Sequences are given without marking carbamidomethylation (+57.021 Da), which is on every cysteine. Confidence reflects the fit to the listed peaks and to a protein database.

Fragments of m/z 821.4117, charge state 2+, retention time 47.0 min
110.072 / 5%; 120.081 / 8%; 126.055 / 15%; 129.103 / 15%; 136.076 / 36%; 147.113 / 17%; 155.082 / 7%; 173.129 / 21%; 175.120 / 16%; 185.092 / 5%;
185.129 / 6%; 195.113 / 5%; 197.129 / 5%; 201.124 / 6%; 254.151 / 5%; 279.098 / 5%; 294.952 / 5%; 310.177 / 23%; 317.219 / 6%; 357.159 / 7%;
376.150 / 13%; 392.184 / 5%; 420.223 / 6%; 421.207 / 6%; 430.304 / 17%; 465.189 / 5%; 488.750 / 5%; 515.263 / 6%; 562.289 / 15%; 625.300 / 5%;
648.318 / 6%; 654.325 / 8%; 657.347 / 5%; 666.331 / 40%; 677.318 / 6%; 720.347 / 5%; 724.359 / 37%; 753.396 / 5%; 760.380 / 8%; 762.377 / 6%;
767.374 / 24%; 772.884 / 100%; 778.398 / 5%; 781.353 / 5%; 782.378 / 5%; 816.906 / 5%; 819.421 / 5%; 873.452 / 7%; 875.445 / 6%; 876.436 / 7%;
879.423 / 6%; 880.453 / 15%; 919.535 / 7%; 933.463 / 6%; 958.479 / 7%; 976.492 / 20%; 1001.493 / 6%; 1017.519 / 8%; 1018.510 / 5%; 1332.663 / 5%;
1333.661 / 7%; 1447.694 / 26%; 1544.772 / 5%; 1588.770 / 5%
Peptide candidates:
* PPPGFEHITPMQYK 0.99
Chemical formula: C77H112N18O20S
Share of listed intensity explained: 60%
Bond coverage: 8 of 13
Protein's organism: Homo sapiens
Order not fixed by the main ion series: P3-E6, P10-Q12
Fragment assignments:
110.072 / 5% = Imm-H; 120.081 / 8% = Imm-F; 126.055 / 15% = ?; 129.103 / 15% = y1-H2O; 136.076 / 36% = Imm-Y; 147.113 / 17% = y1; 155.082 / 7% = int(PG); 173.129 / 21% = ?; 175.120 / 16% = ?; 185.092 / 5% = ?;
185.129 / 6% = ?; 195.113 / 5% = b2; 197.129 / 5% = ?; 201.124 / 6% = ?; 254.151 / 5% = ?; 279.098 / 5% = ?; 294.952 / 5% = ?; 310.177 / 23% = y2; 317.219 / 6% = ?; 357.159 / 7% = int(PMQ);
376.150 / 13% = ?; 392.184 / 5% = ?; 420.223 / 6% = y3-H2O; 421.207 / 6% = y3-NH3; 430.304 / 17% = ?; 465.189 / 5% = ?; 488.750 / 5% = b9^2; 515.263 / 6% = ?; 562.289 / 15% = ?; 625.300 / 5% = b6;
648.318 / 6% = ?; 654.325 / 8% = ?; 657.347 / 5% = ?; 666.331 / 40% = y5; 677.318 / 6% = ?; 720.347 / 5% = ?; 724.359 / 37% = y12^2; 753.396 / 5% = ?; 760.380 / 8% = ?; 762.377 / 6% = ?;
767.374 / 24% = y6; 772.884 / 100% = y13^2; 778.398 / 5% = ?; 781.353 / 5% = ?; 782.378 / 5% = ?; 816.906 / 5% = ?; 819.421 / 5% = ?; 873.452 / 7% = ?; 875.445 / 6% = b8; 876.436 / 7% = ?;
879.423 / 6% = ?; 880.453 / 15% = y7; 919.535 / 7% = ?; 933.463 / 6% = ?; 958.479 / 7% = b9-H2O; 976.492 / 20% = b9; 1001.493 / 6% = ?; 1017.519 / 8% = y8; 1018.510 / 5% = ?; 1332.663 / 5% = ?;
1333.661 / 7% = ?; 1447.694 / 26% = y12; 1544.772 / 5% = y13; 1588.770 / 5% = ?

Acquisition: Sample from Homo sapiens. Acquired with HCD fragmentation.